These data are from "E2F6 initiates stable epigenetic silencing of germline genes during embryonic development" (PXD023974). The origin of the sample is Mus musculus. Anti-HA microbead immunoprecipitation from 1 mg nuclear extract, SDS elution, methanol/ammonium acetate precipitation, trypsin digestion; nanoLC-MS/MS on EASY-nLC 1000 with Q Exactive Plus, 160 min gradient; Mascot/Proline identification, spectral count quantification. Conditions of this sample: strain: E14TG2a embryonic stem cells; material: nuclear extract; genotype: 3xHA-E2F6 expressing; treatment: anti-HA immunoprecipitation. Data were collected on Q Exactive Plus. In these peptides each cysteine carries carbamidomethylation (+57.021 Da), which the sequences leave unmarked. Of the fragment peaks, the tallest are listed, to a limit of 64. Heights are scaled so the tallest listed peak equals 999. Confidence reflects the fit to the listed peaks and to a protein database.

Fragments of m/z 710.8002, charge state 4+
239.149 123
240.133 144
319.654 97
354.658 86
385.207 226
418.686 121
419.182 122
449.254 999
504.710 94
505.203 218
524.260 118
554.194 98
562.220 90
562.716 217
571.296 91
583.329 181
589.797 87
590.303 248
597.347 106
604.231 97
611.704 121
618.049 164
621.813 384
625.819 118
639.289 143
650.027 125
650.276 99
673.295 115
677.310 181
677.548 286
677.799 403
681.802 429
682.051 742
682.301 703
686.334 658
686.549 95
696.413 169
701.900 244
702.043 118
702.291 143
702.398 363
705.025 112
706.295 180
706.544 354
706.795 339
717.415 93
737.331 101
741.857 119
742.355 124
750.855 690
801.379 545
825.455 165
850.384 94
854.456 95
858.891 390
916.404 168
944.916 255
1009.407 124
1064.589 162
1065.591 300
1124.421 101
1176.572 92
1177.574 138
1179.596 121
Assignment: no reliable match
Neutral mass: 2839.172 Da